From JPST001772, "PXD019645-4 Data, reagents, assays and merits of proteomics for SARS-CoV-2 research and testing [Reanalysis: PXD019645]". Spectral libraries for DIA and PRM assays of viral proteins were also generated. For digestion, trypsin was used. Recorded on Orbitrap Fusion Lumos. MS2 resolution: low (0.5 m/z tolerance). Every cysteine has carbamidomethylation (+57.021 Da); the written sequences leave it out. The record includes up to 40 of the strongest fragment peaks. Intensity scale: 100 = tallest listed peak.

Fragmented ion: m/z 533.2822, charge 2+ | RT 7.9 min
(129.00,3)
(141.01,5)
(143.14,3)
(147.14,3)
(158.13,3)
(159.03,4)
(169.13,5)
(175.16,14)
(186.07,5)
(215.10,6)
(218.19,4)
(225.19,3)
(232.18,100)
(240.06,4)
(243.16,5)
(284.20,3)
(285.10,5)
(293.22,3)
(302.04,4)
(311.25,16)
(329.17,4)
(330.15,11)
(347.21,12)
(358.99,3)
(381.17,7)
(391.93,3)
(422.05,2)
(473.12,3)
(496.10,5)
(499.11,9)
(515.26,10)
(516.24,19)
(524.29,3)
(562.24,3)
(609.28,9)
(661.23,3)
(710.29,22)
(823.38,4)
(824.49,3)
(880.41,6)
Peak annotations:
| m/z | ion |
|---|---|
| 147.14 | y(1) |
| 218.19 | y(2) |
| 381.17 | y(3) |
| 496.10 | y(4) |
| 609.28 | y(5) |
| 710.29 | y(6) |
| 823.38 | y(7) |
| 880.41 | y(8) |
| 186.07 | b(2) |
| 243.16 | b(3) |
| 129.00 | y(1)-H2O |
| 169.13 | b(2)-NH3 |
| 225.19 | b(3)-H2O |
| 158.13 | a(2) |
| 215.10 | a(3) |
| 524.29 | p-H2O++ |
Candidate sequences:
  ANGLTIDYAK (prob. 99%)
Modified residues: none | Error: -0.4 ppm | Matched intensity: 27% | Bond coverage: 8 of 9 | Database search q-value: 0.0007 | Measured neutral mass: 1064.550 Da